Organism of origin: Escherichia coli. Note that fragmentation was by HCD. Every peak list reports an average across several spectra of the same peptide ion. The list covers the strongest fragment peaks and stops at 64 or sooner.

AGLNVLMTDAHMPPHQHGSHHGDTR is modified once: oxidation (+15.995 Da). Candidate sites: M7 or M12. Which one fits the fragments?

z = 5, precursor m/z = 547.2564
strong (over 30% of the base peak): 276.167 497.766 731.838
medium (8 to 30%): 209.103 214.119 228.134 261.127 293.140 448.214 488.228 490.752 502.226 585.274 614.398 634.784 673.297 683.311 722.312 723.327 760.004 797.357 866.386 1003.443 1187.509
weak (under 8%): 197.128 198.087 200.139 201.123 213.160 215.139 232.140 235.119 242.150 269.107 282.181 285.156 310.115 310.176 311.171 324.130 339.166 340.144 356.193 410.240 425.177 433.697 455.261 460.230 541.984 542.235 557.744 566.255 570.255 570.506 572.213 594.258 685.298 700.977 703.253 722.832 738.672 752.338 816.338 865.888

Localized to M7: AGLNVLM[+15.9949]TDAHMPPHQHGSHHGDTR. y18^3 at 673.297, y14^2 at 797.357 and y15^2 at 865.888: consistent with M7, not with M12.

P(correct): 0.98
Marked peaks: 200.139 int LN-CO, 209.103 int AH, 213.160 int VL, 214.119 int NV, 228.134 int LN, 235.119 int PH, 242.150 b3, 261.127 int LM[+15.9949], 269.107 int HM, 276.167 y2, 285.156 int GLN, 293.140 y5^2, 310.115 int HGD, 324.130 int DAH, 339.166 b4-NH3, 340.144 int AHM, 356.193 b4, 425.177 int TDAH, 433.697 y8^2, 448.214 y4, 455.261 b5, 460.230 int PPHQ, 488.228 y13^3, 502.226 y9^2, 557.744 y10-NH3^2, 566.255 y10^2, 585.274 y5, 634.784 y11^2, 673.297 y18^3, 683.311 y12^2, 722.832 y13-H2O^2, 723.327 y13-NH3^2, 731.838 y13^2, 760.004 y20^3, 797.357 y14^2, 865.888 y15^2, 866.386 y8, 1003.443 y9